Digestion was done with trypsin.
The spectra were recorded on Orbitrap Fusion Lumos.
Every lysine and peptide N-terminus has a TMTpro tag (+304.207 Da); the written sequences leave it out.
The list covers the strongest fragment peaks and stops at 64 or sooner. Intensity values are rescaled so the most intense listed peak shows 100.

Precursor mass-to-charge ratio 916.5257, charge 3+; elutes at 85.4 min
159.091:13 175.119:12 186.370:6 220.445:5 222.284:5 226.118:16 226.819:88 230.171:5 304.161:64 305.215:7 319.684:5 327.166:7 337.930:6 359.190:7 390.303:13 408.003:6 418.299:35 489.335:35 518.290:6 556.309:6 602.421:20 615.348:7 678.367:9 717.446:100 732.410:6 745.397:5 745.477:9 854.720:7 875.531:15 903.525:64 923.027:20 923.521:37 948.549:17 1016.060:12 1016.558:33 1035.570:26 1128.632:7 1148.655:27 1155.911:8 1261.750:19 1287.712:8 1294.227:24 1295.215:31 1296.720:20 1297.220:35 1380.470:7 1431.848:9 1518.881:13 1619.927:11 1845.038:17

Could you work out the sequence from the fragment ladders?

The precursor m/z of 916.5257 at charge 3+ translates to a neutral mass of 2746.555 Da.

We read the y series from the C-terminus, starting from water plus a proton (19.018):
y1 175.119: +156.101 = R
y2 304.161: +129.042 = E
y(n) 948.549: +644.388 = a gap of unknown composition
y(n) 1035.570: +87.021 = S
y(n) 1148.655: +113.085 = L/I
y(n) 1261.750: +113.095 = L/I
y(n) 1431.848: +170.098 = perhaps A + V, or G + L/I (order unknown)
y(n) 1518.881: +87.033 = S
y(n) 1619.927: +101.046 = T
y(n) 1845.038: +225.111 = perhaps P + Q (order unknown)
From the last y ion to the intact peptide (MH+): 902.52 = a gap of unknown composition

Beginning at a proton (1.007), read the b ions from the N-terminus:
b1 418.299: +417.292 = L/I with the terminal +304.21
b2 489.335: +71.036 = A
b3 602.421: +113.086 = L/I
b4 717.446: +115.025 = D
b5 903.525: +186.079 = W
b7 1128.632: +225.107 = perhaps P + Q (order unknown)

What the steps support is LALDW[225.107 Da]TS[170.098 Da]LLS[644.388 Da]ER; they leave the rest open. L stands for leucine or isoleucine, which have the same mass.

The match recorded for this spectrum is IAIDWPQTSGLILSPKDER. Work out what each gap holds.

225.107 = PQ (calculated 225.111)
170.098 = GL (calculated 170.106)
644.388 = PK(+304.21)D (calculated 644.382)
The peptide's calculated mass is 2746.551 Da.

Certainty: near certain
Peaks accounted for: 175.119: y1; 304.161: y2; 948.549: y5; 1035.570: y6; 518.290: y6^2; 1148.655: y7; 1261.750: y8; 1431.848: y10; 1518.881: y11; 1619.927: y12; 1845.038: y14; 923.027: y14^2; 1016.060: y15^2; 418.299: b1; 489.335: b2; 602.421: b3; 717.446: b4; 903.525: b5; 1128.632: b7; 390.303: a1; 875.531: a5; 226.118: internal-PQ; 327.166: internal-PQT; 359.190: internal-TSGL; 159.091: imm(W); 305.215: cleaved tag; 923.521: y14^2 iso1